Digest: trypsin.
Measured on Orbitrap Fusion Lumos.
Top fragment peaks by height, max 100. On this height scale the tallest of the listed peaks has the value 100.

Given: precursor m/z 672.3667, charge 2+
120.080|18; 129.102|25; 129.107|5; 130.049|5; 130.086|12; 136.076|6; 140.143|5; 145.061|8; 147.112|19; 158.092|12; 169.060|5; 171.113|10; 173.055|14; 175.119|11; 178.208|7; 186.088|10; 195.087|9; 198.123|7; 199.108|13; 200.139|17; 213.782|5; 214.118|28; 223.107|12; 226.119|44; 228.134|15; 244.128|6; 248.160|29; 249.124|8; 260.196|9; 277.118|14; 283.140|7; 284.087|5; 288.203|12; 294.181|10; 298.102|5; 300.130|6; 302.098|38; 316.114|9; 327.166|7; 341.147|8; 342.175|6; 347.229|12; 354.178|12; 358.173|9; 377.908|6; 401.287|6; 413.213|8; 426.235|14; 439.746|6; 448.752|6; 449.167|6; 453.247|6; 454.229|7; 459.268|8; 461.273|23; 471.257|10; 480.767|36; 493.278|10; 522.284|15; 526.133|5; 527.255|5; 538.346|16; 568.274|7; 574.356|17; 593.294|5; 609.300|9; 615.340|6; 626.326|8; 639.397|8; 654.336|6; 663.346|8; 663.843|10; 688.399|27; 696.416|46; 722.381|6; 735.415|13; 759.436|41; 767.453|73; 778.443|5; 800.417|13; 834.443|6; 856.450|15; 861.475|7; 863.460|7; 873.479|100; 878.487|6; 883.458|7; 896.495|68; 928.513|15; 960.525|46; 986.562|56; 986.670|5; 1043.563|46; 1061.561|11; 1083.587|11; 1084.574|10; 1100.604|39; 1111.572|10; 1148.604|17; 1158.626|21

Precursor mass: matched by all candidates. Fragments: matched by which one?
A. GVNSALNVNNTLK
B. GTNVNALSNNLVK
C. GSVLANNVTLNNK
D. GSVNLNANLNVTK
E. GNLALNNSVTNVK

D.

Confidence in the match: high, 99%
Assignments: 129.10 (y1-H2O); 130.09 (y1-NH3); 145.06 (b2); 147.11 (y1); 226.12 (b3-H2O); 244.13 (b3); 248.16 (y2); 300.13 (int NAN); 341.15 (b4-NH3); 342.18 (int NLN); 347.23 (y3); 358.17 (b4); 413.21 (int NLNA); 453.25 (b5-H2O); 454.23 (b5-NH3); 461.27 (y4); 471.26 (b5); 568.27 (b6-NH3); 574.36 (y5); 688.40 (y6); 759.44 (y7); 856.45 (y8-NH3); 873.48 (y8); 883.46 (b9); 986.56 (y9); 1083.59 (y10-NH3); 1100.60 (y10)